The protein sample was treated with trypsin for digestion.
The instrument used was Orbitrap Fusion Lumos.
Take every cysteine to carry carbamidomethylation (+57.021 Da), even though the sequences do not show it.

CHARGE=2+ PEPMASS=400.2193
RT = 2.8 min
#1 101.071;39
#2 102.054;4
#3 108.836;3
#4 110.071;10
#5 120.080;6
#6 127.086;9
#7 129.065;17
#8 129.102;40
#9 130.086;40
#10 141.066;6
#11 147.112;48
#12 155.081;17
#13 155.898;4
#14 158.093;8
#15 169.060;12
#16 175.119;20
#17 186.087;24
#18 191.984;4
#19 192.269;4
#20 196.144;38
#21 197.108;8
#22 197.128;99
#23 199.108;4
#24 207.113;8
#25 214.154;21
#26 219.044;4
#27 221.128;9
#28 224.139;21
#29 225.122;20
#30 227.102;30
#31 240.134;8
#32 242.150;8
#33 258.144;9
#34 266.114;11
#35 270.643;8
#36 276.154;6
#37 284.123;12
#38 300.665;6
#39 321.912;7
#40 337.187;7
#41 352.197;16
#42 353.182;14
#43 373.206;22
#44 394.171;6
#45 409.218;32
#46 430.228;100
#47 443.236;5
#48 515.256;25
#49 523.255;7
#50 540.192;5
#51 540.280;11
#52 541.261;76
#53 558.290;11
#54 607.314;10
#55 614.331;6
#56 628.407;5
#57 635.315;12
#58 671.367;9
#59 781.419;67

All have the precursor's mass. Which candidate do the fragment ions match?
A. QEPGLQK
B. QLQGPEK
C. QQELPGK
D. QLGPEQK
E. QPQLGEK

Option: B; peptide: QLQGPEK. Matched fragment ions of the b and y series: 2 for A, 7 for B, 2 for C, 4 for D and 3 for E.

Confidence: 99%
Matched peaks:
101.07  a1
102.05  Imm-E
127.09  int GP-CO
129.10  y1-H2O
130.09  y1-NH3
147.11  y1
155.08  int GP
158.09  int QG-CO
186.09  int QG
199.11  int PE-CO
214.15  a2
224.14  b2-H2O
225.12  b2-NH3
227.10  int PE
242.15  b2
258.14  y2-H2O
266.11  int GPE-H2O
270.64  y5-H2O++
276.15  y2
284.12  int GPE
352.20  b3-H2O
353.18  b3-NH3
373.21  y3
409.22  b4-H2O
430.23  y4
540.28  y5-H2O
541.26  y5-NH3
558.29  y5
635.32  b6-H2O
671.37  y6